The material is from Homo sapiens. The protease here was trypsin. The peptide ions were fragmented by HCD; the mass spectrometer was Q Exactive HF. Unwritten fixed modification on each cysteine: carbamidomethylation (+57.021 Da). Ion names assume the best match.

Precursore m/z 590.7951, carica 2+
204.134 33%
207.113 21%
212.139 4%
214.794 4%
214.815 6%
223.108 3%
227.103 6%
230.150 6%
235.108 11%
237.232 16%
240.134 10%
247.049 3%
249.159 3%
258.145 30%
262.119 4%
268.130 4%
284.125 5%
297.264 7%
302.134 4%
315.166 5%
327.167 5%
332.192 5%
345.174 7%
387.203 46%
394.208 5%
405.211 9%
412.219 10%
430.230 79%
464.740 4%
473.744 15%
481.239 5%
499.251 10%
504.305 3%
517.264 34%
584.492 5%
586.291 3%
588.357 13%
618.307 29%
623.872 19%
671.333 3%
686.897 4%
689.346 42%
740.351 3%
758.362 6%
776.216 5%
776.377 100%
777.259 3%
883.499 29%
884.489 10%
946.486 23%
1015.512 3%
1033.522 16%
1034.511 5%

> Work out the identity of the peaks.
204.134: y2 +GK
430.230: y4 +PE
517.264: y5 +S
618.307: y6 +T
689.346: y7 +A
345.174: y7++
776.377: y8 +S
946.486: y9 +K[Acetyl]
473.744: y9++
1033.522: y10 +S
235.108: b2 +FS
405.211: b3 +K[Acetyl]
315.166: y3-H2O
412.219: y4-H2O
499.251: y5-H2O
671.333: y7-H2O
758.362: y8-H2O
464.740: y9-H2O++
1015.512: y10-H2O
387.203: b3-H2O
207.113: a2
227.103: PE internal
230.150: SK[Acetyl]-CO internal
240.134: SK[Acetyl]-H2O internal
258.145: SK[Acetyl] internal
284.125: PEG internal

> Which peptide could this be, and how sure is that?
FSK[Acetyl]SATSPEGK
Estimated confidence: very high